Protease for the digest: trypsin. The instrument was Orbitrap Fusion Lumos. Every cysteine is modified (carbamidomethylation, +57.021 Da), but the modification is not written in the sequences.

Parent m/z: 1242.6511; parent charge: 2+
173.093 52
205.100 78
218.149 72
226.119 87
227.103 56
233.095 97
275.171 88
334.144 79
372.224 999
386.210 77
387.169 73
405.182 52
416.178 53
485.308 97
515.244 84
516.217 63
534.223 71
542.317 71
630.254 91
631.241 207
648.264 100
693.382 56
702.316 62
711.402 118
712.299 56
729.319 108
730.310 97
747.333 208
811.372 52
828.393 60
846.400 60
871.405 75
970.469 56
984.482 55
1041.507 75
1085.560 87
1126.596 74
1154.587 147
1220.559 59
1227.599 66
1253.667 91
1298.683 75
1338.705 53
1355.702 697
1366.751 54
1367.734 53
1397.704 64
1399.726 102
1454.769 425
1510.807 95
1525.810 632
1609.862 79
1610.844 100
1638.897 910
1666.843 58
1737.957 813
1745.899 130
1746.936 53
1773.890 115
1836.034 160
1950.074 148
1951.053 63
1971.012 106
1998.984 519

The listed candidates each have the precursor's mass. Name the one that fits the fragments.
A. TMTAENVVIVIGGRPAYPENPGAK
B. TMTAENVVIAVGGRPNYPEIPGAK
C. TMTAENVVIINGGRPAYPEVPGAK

Choice B, TMTAENVVIAVGGRPNYPEIPGAK.

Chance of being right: 99%
Peak assignments: int TA = 173.09, a2 = 205.10, y2 = 218.15, int PGA = 226.12, int PE = 227.10, b2 = 233.10, y3 = 275.17, b3 = 334.14, y4 = 372.22, b4-H2O = 387.17, b4 = 405.18, int TAEN = 416.18, y5 = 485.31, b5-H2O = 516.22, b5 = 534.22, b6-H2O = 630.25, b6-NH3 = 631.24, b6 = 648.26, y7 = 711.40, b7-H2O = 729.32, b7-NH3 = 730.31, b7 = 747.33, b8-H2O = 828.39, b8 = 846.40, y10 = 1085.56, y22++ = 1126.60, y12 = 1298.68, y13 = 1355.70, b14 = 1399.73, y14 = 1454.77, y15 = 1525.81, b16 = 1610.84, y16 = 1638.90, y17 = 1737.96, a17 = 1745.90, b17 = 1773.89, y19 = 1951.05